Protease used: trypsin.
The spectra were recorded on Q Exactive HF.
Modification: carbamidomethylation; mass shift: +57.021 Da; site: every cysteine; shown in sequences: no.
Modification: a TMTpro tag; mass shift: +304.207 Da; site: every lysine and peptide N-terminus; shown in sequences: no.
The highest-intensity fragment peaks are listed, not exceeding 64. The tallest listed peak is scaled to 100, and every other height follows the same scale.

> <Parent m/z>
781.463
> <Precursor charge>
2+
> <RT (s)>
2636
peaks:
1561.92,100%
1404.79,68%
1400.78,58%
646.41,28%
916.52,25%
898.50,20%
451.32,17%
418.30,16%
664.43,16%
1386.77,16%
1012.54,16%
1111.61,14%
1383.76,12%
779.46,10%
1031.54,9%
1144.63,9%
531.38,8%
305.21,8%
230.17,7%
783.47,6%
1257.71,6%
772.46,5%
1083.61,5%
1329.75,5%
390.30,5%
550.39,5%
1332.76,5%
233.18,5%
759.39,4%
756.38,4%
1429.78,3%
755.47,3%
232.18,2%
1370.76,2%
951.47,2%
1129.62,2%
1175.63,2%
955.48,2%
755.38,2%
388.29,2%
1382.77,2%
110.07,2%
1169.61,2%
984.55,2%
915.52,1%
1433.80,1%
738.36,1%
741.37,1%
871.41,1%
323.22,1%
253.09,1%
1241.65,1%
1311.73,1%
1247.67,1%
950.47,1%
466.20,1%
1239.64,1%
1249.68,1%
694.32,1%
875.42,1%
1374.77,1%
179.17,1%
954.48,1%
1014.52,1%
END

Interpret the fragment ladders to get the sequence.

The neutral mass is 1560.911 Da for the 2+ precursor at m/z 781.463.

The y ions, taken from the C-terminus, build up from water plus a proton (19.018):
y1 451.32: +432.30 = K(+304.21)
y2 550.39: +99.07 = V
y3 664.43: +114.04 = N
y4 779.46: +115.03 = D
y5 916.52: +137.06 = H
y6 1031.54: +115.02 = D
y7 1144.63: +113.09 = L/I
Interval from the last y ion to the full peptide (MH+): 417.29 = L/I with the terminal +304.21

b series (read from the N-terminus; start 1.007, a proton):
b1 418.30: +417.29 = L/I with the terminal +304.21
b2 531.38: +113.08 = L/I
b3 646.41: +115.03 = D
b4 783.47: +137.06 = H
b5 898.50: +115.03 = D
b6 1012.54: +114.04 = N
b7 1111.61: +99.07 = V
From the last b ion up to MH+ less water: 432.30 = K(+304.21)

Peptide matched to the spectrum: LLDHDNVK, computed mass 1560.912 Da. The mass differences alone cannot distinguish L from I.

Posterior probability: 99%
Peak annotations:
- imm. H, 110.07
- cleaved tag, 305.21
- a(1), 390.30
- b(1), 418.30
- y(1), 451.32
- int(HDNV), 466.20
- b(2), 531.38
- y(2), 550.39
- b(3), 646.41
- y(3), 664.43
- a(4), 755.47
- precursor-H2O 2+, 772.46
- y(4), 779.46
- b(4), 783.47
- b(5), 898.50
- y(5), 916.52
- b(6), 1012.54
- y(6)-NH3, 1014.52
- y(6), 1031.54
- a(7), 1083.61
- b(7), 1111.61
- y(7), 1144.63
- precursor, 1561.92